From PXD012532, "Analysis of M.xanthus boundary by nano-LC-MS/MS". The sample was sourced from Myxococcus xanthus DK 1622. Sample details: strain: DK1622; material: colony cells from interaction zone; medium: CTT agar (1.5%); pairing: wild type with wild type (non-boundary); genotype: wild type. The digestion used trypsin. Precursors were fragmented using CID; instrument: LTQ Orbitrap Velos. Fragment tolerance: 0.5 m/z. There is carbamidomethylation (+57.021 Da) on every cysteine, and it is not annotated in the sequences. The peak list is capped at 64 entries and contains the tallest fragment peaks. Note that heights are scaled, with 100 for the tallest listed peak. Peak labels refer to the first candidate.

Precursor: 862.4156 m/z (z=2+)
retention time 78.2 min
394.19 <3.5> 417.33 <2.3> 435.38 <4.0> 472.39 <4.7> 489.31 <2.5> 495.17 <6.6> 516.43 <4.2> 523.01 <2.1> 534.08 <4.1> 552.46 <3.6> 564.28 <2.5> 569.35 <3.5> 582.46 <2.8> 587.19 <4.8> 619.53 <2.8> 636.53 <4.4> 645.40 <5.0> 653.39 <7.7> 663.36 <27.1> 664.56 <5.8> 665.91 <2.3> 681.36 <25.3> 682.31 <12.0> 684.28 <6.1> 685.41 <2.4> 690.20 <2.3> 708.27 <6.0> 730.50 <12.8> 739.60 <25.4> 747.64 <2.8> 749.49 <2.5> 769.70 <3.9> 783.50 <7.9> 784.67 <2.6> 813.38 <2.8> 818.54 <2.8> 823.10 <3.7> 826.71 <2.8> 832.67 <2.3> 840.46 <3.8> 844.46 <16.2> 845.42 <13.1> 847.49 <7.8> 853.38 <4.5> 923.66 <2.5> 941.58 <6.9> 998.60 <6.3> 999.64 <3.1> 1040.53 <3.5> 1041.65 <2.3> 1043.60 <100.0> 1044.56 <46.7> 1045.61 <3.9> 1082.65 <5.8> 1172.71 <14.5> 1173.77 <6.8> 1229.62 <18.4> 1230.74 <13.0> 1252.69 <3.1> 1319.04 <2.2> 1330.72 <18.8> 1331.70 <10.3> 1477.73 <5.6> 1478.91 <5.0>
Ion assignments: 394.19 = b3, 569.35 = y5, 653.39 = a6, 663.36 = b6-18, 665.91 = y12^2+, 681.36 = b6, 682.31 = b6 M+1, 684.28 = y6, 685.41 = y6 M+1, 730.50 = y13-18^2+, 739.60 = y13^2+, 847.49 = y7, 1040.53 = b9, 1041.65 = b9 M+1, 1043.60 = y9, 1044.56 = y9 M+1, 1172.71 = y10, 1173.77 = y10 M+1, 1229.62 = y11, 1230.74 = y11 M+1, 1330.72 = y12, 1331.70 = y12 M+1, 1477.73 = y13, 1478.91 = y13 M+1
Match: VFFTGEPVYDYTSAK - firm, 99%
PTMs: none; Molecular formula: C82H114N16O25; Monoisotopic mass: 1722.8141 Da; Mass error: +1.5 ppm; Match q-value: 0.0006; Protein's organism: Myxococcus xanthus; Order taken from the database: V1-F2, P7-V8, Y11-K15